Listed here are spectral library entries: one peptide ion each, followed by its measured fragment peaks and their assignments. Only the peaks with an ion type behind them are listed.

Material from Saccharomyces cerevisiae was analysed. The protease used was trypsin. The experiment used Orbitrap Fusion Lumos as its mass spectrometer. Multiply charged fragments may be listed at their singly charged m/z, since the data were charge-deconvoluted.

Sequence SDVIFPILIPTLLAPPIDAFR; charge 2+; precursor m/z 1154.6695
183.149 25 internal PI-CO
211.144 43 internal PI
261.160 14 internal IF
302.135 122 b3
324.229 110 internal PIL
358.214 15 internal IFP
387.225 14 a4
393.226 77 y3
415.219 74 b4
437.313 46 internal PILI
471.297 34 internal IFPI
534.293 26 a5
562.288 38 b5
772.427 29 b7
798.415 28 y7-NH3
815.442 179 y7
885.508 36 b8
886.483 52 y8
999.565 70 y9
1112.649 13 y10
1213.690 28 y11
1292.738 26 y12-H2O
1310.748 999 y12
1423.833 203 y13
1536.917 90 y14
1649.996 37 y15
1747.054 396 y16
1894.126 49 y17
Probability correct: 0.99

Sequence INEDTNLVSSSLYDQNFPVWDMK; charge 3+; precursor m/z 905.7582
197.128 120 internal PV
226.082 76 internal NE-H2O
228.134 175 b2
244.093 202 internal NE
262.119 169 internal NF
278.154 280 y2
357.178 96 b3
393.182 184 y3
498.236 255 internal PVWD
573.255 80 b5
579.260 403 y4
670.268 100 b6-NH3
687.298 106 b6
775.382 999 y6
783.360 92 b7-NH3
800.379 186 b7
899.448 89 b8
922.451 230 y7
1036.494 210 y8
1147.528 113 y9-NH3
1164.552 83 y9
1279.579 316 y10
1442.641 221 y11
Probability correct: 0.99

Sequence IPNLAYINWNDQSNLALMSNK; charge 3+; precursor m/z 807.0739
183.149 365 a2
325.188 383 b3
348.189 598 y3
396.225 389 internal PNLA
479.229 617 y4
559.288 441 internal PNLAY
592.314 638 y5
663.355 488 y6
672.374 923 b6
785.458 510 b7
899.497 541 b8
977.510 999 y9
1220.601 451 y11
Probability correct: 0.99

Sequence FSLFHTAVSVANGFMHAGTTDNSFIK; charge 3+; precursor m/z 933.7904
235.108 145 b2
260.197 230 y2
261.160 139 internal LF
285.135 192 internal FH
330.182 405 b3-H2O
348.193 122 b3
595.790 212 y11++
604.325 296 a5
608.343 184 y5
632.320 223 b5
666.341 180 b13++
733.368 222 b6
763.367 139 y14++
786.389 164 b7-H2O
804.404 329 b7
873.926 200 b16++
903.475 240 b8
925.464 165 y8
948.949 151 y18++
972.499 145 b9-H2O
982.485 673 y9
998.477 178 y19++
1053.523 999 y10
1071.560 181 b10-H2O
1160.613 176 b11
1190.581 654 y11
1321.621 272 y12
1331.680 168 b13
1478.743 155 b14
1710.798 207 y16
2066.999 411 y20
2168.046 753 y21
2192.027 268 b21
Probability correct: 0.99